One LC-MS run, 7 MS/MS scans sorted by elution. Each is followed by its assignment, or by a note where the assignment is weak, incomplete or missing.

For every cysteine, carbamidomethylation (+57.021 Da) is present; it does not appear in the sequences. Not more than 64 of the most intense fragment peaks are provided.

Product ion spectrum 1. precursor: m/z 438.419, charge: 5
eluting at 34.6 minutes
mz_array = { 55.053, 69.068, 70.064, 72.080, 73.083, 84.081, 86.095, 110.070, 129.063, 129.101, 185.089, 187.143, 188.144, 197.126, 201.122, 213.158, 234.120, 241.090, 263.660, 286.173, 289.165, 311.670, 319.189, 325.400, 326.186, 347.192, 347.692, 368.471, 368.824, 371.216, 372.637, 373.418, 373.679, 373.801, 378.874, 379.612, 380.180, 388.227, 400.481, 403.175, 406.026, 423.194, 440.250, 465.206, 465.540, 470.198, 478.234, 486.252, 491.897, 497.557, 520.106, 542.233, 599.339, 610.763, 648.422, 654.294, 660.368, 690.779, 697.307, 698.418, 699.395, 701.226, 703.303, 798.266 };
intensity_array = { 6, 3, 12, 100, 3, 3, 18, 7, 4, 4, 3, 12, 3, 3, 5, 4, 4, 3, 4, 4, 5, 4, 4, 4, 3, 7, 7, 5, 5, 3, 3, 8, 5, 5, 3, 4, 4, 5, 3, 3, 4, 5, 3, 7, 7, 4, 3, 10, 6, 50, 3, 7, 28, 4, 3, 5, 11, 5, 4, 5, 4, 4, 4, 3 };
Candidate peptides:
1. KLEDIVPSSHNCDAPHVNR (possible)
Assignments:
- 289.165: y2
- 388.227: y3
- 311.670: y5^2+
- 347.192: y6^2+
- 697.307: y12^2+
- 465.206: y12^3+
- 497.557: y13^3+
- 486.252: b4
- 599.339: b5
- 698.418: b6
- 213.158: int(IV)
- 70.064: immonium P
- 72.080: immonium V
- 84.081: immonium K-NH3
- 86.095: immonium L/I
- 110.070: immonium H
- 73.083: immonium V M+1
- 465.540: y12^3+ M+1

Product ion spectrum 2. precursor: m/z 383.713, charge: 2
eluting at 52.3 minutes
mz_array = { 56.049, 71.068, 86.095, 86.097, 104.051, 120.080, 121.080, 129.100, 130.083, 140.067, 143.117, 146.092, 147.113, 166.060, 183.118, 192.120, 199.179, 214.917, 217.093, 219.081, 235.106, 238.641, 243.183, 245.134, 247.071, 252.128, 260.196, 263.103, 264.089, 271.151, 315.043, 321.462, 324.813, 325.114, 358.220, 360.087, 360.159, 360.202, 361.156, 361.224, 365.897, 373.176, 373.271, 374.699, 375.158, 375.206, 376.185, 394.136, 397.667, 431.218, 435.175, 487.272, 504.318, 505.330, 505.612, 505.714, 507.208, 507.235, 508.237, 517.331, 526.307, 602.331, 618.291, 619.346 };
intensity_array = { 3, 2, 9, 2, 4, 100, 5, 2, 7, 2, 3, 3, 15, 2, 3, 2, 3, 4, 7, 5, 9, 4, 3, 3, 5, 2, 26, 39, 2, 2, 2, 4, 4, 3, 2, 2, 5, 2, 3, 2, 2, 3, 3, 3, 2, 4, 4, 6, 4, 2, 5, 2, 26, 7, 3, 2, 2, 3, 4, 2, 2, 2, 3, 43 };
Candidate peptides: unknown

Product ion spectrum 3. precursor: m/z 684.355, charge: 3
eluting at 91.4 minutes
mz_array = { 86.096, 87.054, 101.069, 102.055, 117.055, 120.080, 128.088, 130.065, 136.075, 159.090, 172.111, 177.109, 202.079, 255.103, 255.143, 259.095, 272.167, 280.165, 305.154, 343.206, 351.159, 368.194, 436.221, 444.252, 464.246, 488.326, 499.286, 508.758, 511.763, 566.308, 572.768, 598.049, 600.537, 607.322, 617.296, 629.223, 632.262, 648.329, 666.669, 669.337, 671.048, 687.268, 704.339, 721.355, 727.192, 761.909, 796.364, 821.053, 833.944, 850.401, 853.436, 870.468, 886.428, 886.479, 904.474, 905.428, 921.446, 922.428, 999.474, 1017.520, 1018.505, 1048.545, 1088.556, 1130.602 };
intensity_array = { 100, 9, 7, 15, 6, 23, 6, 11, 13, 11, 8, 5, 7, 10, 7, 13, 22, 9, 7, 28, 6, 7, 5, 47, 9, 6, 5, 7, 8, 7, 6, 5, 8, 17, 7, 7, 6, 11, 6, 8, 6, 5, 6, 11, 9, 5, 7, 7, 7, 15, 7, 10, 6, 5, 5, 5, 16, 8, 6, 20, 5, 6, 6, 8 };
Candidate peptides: not identified

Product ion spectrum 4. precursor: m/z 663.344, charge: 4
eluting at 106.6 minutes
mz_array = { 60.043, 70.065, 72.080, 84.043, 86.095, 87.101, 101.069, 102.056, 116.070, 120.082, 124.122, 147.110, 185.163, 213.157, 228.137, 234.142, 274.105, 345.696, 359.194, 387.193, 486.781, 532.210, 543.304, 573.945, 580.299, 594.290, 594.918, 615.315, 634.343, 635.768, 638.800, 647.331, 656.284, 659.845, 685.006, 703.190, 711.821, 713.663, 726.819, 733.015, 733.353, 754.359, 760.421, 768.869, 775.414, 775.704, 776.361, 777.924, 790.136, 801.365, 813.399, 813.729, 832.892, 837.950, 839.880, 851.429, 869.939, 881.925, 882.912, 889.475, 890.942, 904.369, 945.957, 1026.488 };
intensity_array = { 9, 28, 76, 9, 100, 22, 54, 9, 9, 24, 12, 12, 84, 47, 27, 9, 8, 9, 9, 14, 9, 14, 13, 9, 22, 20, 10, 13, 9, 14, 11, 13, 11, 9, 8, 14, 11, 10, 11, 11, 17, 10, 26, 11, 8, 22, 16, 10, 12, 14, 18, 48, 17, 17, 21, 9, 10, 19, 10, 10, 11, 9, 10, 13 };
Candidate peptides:
1. VILEGSPESPLDFIQVQIANVESK and a potassium ion in place of a proton (+37.956 Da), position not fixed by the fragments (possible)
Assignments:
- 147.110: y1
- 234.142: y2
- 647.331: y6
- 760.421: y7
- 869.939: y15^2+
- 1026.488: y18^2+
- 213.157: b2
- 185.163: a2
- 60.043: immonium S
- 70.065: immonium P
- 72.080: immonium V
- 84.043: immonium E-H2O
- 86.095: immonium L/I
- 101.069: immonium Q
- 120.082: immonium F

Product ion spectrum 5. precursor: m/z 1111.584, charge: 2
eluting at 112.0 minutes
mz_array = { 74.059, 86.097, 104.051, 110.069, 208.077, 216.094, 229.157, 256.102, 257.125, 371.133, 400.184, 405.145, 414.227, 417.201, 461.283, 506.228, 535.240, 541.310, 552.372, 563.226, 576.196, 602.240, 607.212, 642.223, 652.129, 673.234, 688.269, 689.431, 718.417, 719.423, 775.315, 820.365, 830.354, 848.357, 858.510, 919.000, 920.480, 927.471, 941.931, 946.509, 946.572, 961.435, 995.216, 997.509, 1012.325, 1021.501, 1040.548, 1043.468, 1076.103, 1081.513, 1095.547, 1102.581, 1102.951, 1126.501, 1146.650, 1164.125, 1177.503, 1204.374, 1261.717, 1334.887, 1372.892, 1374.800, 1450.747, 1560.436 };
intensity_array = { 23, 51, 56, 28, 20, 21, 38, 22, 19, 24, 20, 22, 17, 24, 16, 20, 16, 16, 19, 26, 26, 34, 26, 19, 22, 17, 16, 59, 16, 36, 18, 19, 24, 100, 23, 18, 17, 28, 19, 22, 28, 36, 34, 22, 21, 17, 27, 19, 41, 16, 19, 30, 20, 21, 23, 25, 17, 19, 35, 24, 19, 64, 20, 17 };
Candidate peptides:
1. AAMGTMDGIIDTVSAVHPLLPL (probable)
Calculated mass: 2221.1487 Da
Matched intensity: 44%
Assignments:
- 229.157: y2
- 552.372: y5
- 689.431: y6
- 946.572: y9
- 1261.717: y12
- 1374.800: y13
- 946.509: y18^2+
- 1040.548: y20^2+
- 563.226: b6
- 848.357: b9
- 961.435: b10
- 1177.503: b12
- 997.509: b20^2+
- 830.354: b9-H2O
- 820.365: a9
- 1102.581: precursor-H2O^2+
- 461.283: int(HPLL)
- 74.059: immonium T
- 86.097: immonium L/I
- 104.051: immonium M
- 110.069: immonium H

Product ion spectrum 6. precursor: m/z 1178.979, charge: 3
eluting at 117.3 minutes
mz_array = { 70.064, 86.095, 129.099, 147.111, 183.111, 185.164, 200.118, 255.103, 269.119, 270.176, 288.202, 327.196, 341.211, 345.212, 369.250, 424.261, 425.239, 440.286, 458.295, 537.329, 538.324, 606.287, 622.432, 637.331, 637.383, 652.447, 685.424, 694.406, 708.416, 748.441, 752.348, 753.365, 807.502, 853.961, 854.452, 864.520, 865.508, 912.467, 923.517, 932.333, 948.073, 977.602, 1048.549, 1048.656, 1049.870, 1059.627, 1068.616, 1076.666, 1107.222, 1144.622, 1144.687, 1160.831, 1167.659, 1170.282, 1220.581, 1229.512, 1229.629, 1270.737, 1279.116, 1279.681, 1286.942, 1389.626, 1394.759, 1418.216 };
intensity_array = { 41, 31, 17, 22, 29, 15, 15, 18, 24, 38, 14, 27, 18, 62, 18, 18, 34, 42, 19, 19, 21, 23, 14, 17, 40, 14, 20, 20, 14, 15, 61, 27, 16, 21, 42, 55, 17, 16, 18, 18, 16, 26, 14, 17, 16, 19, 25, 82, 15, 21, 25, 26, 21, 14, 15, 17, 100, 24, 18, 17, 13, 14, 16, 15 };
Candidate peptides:
1. VGLVAPIDVIVPPGNTGLDPSQTSFFQVLNIPTK as its M+1 isotope (probable)
Calculated mass: 3532.9181 Da
Matched intensity: 39%
Assignments:
- 147.111: y1
- 345.212: y3
- 458.295: y4
- 685.424: y6
- 1059.627: y9
- 1394.759: y12
- 853.961: y15^2+
- 1229.629: y23^2+
- 369.250: b4
- 440.286: b5
- 864.520: b9
- 977.602: b10
- 1076.666: b11
- 425.239: int(PIDV)
- 538.324: int(PIDVI)
- 70.064: immonium P
- 86.095: immonium L/I

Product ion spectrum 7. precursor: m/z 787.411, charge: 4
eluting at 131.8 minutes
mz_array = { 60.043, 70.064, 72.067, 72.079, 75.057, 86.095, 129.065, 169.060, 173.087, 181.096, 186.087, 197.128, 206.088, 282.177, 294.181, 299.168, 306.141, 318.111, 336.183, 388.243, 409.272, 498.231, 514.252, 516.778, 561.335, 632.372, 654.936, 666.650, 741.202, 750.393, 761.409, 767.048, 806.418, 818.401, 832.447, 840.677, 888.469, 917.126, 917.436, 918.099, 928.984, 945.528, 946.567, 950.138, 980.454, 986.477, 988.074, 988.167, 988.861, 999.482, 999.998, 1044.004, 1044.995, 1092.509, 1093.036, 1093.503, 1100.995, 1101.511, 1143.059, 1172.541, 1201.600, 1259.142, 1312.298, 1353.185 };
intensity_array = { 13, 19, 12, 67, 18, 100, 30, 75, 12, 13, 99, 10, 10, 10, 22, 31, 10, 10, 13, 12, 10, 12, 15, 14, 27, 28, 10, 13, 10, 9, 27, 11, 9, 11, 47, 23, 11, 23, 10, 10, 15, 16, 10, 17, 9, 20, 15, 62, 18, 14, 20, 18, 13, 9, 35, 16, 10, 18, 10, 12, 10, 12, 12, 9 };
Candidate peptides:
1. GQIVSFGEMLIDFVPTVSGVSLAEAPGFLK with a potassium ion in place of a proton (+37.956 Da); the site is not settled (possible)
Assignments:
- 561.335: y5
- 632.372: y6
- 761.409: y7
- 832.447: y8
- 945.528: y9
- 516.778: y10^2+
- 986.477: y19^2+
- 186.087: b2
- 299.168: b3
- 818.401: b8
- 169.060: b2-NH3
- 197.128: int(VP)
- 318.111: int(GEM)
- 60.043: immonium S
- 70.064: immonium P
- 72.079: immonium V
- 86.095: immonium L/I

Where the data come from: The specimen is from Morus alba. The proteins had been digested by trypsin. Acquisition details: instrument 6550 iFunnel Q-TOF LC/MS, fragmentation CID.